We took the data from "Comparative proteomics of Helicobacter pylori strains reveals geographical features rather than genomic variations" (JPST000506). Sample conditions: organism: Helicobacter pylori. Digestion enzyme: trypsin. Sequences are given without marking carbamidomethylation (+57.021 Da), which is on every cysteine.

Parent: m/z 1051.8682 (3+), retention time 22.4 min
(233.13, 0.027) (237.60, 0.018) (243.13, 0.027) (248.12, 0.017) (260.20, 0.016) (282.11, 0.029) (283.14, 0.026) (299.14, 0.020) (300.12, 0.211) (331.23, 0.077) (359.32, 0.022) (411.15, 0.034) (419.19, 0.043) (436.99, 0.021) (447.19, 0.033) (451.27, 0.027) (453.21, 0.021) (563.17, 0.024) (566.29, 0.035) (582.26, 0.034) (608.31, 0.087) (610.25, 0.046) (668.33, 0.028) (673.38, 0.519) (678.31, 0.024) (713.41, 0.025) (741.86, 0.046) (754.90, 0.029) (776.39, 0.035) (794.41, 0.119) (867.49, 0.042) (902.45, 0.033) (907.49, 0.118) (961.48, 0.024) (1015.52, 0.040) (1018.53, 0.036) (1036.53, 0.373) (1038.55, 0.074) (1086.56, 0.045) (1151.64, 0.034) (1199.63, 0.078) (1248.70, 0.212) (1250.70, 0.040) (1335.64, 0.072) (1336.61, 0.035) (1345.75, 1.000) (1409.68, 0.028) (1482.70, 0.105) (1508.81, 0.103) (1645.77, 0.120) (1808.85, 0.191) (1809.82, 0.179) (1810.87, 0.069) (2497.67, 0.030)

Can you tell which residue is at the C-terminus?
Lysine (K).

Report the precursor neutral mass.
By the relation M = (m/z − 1.00728) × 3, M is 3152.583 Da.

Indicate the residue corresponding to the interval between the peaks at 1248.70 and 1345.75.
Difference 97.05, in line with proline (P) (residue mass 97.05).

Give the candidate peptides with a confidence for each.
IEEVHSVLEPSDFYYPPNGLFFEIALK [99%]

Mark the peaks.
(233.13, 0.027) [n/a] (237.60, 0.018) [n/a] (243.13, 0.027) [b2] (248.12, 0.017) [n/a] (260.20, 0.016) [y2] (282.11, 0.029) [internal PSD-18] (283.14, 0.026) [n/a] (299.14, 0.020) [n/a] (300.12, 0.211) [internal PSD] (331.23, 0.077) [y3] (359.32, 0.022) [n/a] (411.15, 0.034) [n/a] (419.19, 0.043) [n/a] (436.99, 0.021) [n/a] (447.19, 0.033) [internal PSDF] (451.27, 0.027) [n/a] (453.21, 0.021) [internal EVHS] (563.17, 0.024) [n/a] (566.29, 0.035) [n/a] (582.26, 0.034) [n/a] (608.31, 0.087) [b5] (610.25, 0.046) [internal PSDFY] (668.33, 0.028) [b12(2+)] (673.38, 0.519) [y12(2+)] (678.31, 0.024) [n/a] (713.41, 0.025) [n/a] (741.86, 0.046) [b13(2+)] (754.90, 0.029) [y13(2+)] (776.39, 0.035) [b7-18] (794.41, 0.119) [b7] (867.49, 0.042) [y7] (902.45, 0.033) [n/a] (907.49, 0.118) [b8] (961.48, 0.024) [n/a] (1015.52, 0.040) [n/a] (1018.53, 0.036) [b9-18] (1036.53, 0.373) [b9] (1038.55, 0.074) [n/a] (1086.56, 0.045) [n/a] (1151.64, 0.034) [y10] (1199.63, 0.078) [n/a] (1248.70, 0.212) [y11] (1250.70, 0.040) [n/a] (1335.64, 0.072) [b12] (1336.61, 0.035) [n/a] (1345.75, 1.000) [y12] (1409.68, 0.028) [n/a] (1482.70, 0.105) [b13] (1508.81, 0.103) [y13] (1645.77, 0.120) [b14] (1808.85, 0.191) [b15] (1809.82, 0.179) [n/a] (1810.87, 0.069) [n/a] (2497.67, 0.030) [n/a]

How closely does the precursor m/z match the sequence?
The calculated value is m/z 1051.8655, and the resulting error is +2.6 ppm.